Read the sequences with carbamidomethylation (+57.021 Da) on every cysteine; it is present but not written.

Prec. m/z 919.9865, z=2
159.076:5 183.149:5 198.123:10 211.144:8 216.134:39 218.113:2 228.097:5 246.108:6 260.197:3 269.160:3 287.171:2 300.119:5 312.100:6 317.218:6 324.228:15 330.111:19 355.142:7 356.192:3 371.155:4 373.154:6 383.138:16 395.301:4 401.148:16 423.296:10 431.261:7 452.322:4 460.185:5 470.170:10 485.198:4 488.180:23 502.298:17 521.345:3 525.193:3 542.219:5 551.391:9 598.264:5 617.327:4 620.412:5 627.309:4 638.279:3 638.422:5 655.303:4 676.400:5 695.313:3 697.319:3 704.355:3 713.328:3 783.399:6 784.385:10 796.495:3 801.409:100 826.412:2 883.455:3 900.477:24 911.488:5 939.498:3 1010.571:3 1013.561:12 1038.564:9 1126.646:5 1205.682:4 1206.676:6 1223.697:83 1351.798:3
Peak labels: 260.20 = y2; 317.22 = y3; 431.26 = y4; 502.30 = y5; 617.33 = y6; 704.36 = y7; 801.41 = y8; 900.48 = y9; 1013.56 = y10; 1126.65 = y11; 1223.70 = y12; 1351.80 = y13; 676.40 = y13++; 330.11 = b3; 401.15 = b4; 488.18 = b5; 713.33 = b7; 826.41 = b8; 939.50 = b9; 1038.56 = b10; 783.40 = y8-H2O; 784.39 = y8-NH3; 883.46 = y9-NH3; 1205.68 = y12-H2O; 1206.68 = y12-NH3; 312.10 = b3-H2O; 383.14 = b4-H2O; 470.17 = b5-H2O; 598.26 = b6-H2O; 695.31 = b7-H2O; 373.15 = a4; 460.19 = a5; 1010.57 = a10; 159.08 = internal SA; 183.15 = internal PL-CO; 198.12 = internal SK-H2O; 211.14 = internal PL; 216.13 = internal SK; 228.10 = internal SAS-H2O; 246.11 = internal SAS; 269.16 = internal ASK-H2O; 287.17 = internal ASK; 300.12 = internal PSD; 324.23 = internal PLL; 356.19 = internal ANGL; 371.16 = internal PSDA; 423.30 = internal PLLV; 452.32 = internal KPLL; 485.20 = internal PSDAN; 542.22 = internal PSDANG
Peptide call: [Gln->pyro-Glu]-QMSASKPLLVPSDANGLK 99%
Modifications: cyclisation to pyroglutamate on the N-terminus
Chemical formula: C80H135N21O26S
Theoretical neutral mass: 1837.9608 Da
Share of listed intensity explained: 90%
Protein: TRAP transporter solute receptor, DctP family (SPO2628, Q5LQ68)
Location: 153-170
Taxon: Ruegeria pomeroyi

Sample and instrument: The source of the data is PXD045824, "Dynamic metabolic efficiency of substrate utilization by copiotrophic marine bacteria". The study's record names Alteromonas macleodii and Ruegeria pomeroyi DSS-3. Conditions of this sample: strain: DSS-3; material: cells; medium: acetate. The proteins underwent trypsin digestion. Mass spectrometer used: Orbitrap Fusion.